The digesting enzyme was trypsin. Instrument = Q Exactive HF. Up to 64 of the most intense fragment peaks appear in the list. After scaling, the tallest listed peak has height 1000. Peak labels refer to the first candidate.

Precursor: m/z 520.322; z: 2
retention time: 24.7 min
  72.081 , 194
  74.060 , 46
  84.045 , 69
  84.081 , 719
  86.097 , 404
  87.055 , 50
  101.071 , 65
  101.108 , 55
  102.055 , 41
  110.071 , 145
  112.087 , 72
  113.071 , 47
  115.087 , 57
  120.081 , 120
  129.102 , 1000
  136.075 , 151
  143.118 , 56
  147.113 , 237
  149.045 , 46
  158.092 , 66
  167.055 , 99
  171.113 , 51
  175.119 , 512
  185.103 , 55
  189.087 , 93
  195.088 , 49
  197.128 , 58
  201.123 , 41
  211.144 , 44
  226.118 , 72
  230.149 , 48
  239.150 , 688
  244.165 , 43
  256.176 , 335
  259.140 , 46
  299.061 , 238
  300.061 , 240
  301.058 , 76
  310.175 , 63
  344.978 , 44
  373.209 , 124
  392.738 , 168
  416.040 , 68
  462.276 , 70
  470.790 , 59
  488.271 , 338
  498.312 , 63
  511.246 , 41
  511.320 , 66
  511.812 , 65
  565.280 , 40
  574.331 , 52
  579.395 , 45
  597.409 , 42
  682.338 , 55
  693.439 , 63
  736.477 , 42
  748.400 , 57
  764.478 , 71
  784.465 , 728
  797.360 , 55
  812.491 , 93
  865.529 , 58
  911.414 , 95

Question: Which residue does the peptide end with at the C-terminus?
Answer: Arginine, i.e. R.

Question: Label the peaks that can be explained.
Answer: 175.119 = y1 +R, 574.331 = y5, 784.465 = y7 +PL, 392.738 = y7 2+, 470.790 = y8 2+ +R, 256.176 = b2 +VR, 579.395 = b5 +PLL, 693.439 = b6 +N, 764.478 = b7 +A, 865.529 = b8 +T, 158.092 = y1-NH3, 259.140 = y2-NH3, 462.276 = y8-NH3 2+, 239.150 = b2-NH3, 736.477 = a7, 511.320 = precursor-H2O 2+, 511.812 = precursor-NH3 2+, 211.144 = internal PL, 72.081 = V immonium, 74.060 = T immonium, 86.097 = L/I immonium, 87.055 = N immonium, 112.087 = R-NH3 immonium

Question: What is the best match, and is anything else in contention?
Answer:
1. VRPLLNATR, 99%